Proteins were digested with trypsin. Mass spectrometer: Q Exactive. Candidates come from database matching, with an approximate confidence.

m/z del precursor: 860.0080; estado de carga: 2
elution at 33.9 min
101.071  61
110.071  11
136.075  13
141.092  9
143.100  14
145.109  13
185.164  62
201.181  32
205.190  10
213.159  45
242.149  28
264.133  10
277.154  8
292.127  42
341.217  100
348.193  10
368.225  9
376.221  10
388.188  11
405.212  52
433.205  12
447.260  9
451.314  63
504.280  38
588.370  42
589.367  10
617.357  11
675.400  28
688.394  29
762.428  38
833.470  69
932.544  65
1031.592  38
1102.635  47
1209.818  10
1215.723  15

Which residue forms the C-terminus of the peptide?
K = lysine.

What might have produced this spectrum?
VIQYLAVVASSHK[iTRAQ8plex], almost certain, 99%

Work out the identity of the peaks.
341.217 -> b3; 833.470 -> y5; 932.544 -> y6; 451.314 -> y1; 185.164 -> a2; 101.071 -> imm. Q; 1102.635 -> y8; 213.159 -> b2; 292.127 -> int(QY); 588.370 -> y2; 504.280 -> b4; 762.428 -> y4; 1031.592 -> y7; 688.394 -> b6; 242.149 -> int(IQ); 675.400 -> y3; 1215.723 -> y9; 136.075 -> imm. Y; 617.357 -> b5; 110.071 -> imm. H; 264.133 -> int(QY-CO); 589.367 -> a5; 277.154 -> int(YL)

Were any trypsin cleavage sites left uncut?
There are none.

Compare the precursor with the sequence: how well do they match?
Theoretical m/z 860.0090; mass error -1.1 ppm.

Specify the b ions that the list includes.
b2, b3, b4, b5 and b6.